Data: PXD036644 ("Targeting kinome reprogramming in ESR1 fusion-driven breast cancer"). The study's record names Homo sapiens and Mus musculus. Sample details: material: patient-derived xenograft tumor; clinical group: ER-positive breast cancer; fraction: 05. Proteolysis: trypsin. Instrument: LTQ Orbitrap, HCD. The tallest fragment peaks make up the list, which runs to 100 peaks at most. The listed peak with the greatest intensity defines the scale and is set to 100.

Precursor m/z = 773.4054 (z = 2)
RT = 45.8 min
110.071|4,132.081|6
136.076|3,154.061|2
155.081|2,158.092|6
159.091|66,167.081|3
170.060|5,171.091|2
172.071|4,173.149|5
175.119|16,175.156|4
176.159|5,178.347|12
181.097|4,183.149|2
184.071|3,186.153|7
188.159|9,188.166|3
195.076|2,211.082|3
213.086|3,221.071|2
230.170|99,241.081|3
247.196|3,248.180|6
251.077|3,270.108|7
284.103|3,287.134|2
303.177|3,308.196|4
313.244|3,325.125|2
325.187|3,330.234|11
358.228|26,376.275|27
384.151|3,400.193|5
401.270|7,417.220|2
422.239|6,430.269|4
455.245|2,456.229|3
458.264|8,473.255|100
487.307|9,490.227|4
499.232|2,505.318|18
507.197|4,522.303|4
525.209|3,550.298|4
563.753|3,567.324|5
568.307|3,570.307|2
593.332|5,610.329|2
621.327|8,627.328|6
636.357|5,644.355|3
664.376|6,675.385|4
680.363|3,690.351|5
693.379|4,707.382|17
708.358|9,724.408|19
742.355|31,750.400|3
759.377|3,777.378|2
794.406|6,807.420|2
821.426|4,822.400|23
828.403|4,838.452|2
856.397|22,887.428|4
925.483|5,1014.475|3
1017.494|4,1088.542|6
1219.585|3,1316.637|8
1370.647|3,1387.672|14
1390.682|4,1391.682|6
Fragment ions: 175.12: y1 +R, 303.18: y3 +GA, 417.22: y4 +N, 724.41: y7 +PPL, 838.45: y8 +N, 925.48: y9 +S, 1088.54: y10 +Y, 1219.59: y11 +M, 458.26: b2 +(tmt)-PM, 621.33: b3 +Y, 708.36: b4 +S, 822.40: b5 +N, 158.09: y1-NH3, 400.19: y4-NH3, 610.33: y6-NH3, 707.38: y7-NH3, 821.43: y8-NH3, 690.35: b4-H2O, 430.27: a2, 593.33: a3, 680.36: a4, 794.41: a5, 136.08: Y immonium, 230.17: whole tag
Putative peptide: (tmt)-PMYSNPPLNGAR
Confidence: 99%
Modifications: a TMT 6/10/11-plex tag on the N-terminus | Precursor mass error: -0.6 ppm | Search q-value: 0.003 | From protein: Aspartate aminotransferase, mitochondrial (GOT2, P00505) | Position in protein: 314-325 | Neutral mass: 1544.796 Da | Residues the ladder does not order: P6-L8, G10-A11